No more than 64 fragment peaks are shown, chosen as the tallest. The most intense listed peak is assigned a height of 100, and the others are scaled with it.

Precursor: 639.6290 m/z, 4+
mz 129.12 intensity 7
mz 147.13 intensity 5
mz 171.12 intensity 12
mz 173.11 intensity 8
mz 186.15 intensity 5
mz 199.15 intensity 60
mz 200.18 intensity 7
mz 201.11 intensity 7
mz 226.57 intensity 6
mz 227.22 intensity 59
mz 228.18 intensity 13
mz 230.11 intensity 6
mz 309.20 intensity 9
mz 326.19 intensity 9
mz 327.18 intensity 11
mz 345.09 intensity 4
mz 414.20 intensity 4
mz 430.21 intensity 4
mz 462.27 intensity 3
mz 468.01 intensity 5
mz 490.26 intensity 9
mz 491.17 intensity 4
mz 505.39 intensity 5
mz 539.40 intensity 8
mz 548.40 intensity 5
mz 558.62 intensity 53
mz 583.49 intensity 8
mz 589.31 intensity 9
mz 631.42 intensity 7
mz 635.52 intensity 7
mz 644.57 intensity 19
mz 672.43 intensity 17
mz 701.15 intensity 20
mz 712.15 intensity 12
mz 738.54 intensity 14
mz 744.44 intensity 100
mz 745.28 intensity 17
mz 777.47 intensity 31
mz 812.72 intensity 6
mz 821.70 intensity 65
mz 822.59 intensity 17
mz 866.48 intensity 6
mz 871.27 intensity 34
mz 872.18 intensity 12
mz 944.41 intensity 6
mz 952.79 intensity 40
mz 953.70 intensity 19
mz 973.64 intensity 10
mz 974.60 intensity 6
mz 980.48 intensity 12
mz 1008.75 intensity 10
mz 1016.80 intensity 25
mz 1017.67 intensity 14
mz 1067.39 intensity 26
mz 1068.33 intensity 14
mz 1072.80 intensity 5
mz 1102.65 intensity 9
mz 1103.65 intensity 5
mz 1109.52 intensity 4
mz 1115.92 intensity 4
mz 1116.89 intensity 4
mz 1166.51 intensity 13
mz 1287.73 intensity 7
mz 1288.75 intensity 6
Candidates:
1. LLVPTQYVGAIIGKEGATIRNITK | 99%
Molecular formula: C116H199N31O33
Monoisotopic mass: 2554.4847 Da
Mass error: +0.9 ppm
Matched intensity: 62%
Bond coverage: 15 of 23
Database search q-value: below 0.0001
From protein: Insulin-like growth factor 2 mRNA-binding protein 1 (IGF2BP1, Q9NZI8)
Observed mass: 2554.487 Da
Annotation: 744.44 is y6+; 821.70 is y16++; 199.15 is a2+; 227.22 is b2+; 952.79 is y18++; 871.27 is y17++; 777.47 is y22+++; 1067.39 is y20++; 1016.80 is y19++; 701.15 is y13++; 644.57 is y12++; 745.28 is y6+ M+1; 712.15 is y20+++; 973.64 is y9+; 326.19 is b3+; 1102.65 is y10+; 129.12 is y1-H2O+; 1287.73 is y12+; 631.42 is y5+; 974.60 is y9+ M+1; 1288.75 is y12+ M+1; 230.11 is y2-H2O+; 147.13 is y1+; 1103.65 is y10+ M+1; 505.39 is y14+++; 1115.92 is y21++; 430.21 is y12+++

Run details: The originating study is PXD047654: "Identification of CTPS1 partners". The biological source of the sample is Homo sapiens. Experimental condition: strain: HEK293T; material: cells; extract: GFP-Trap immunoprecipitate, on-bead tryptic digest. Proteins were subjected to digestion with trypsin. Spectra were acquired by HCD fragmentation; the instrument was Orbitrap Fusion. MS2 resolution: low (0.5 m/z tolerance).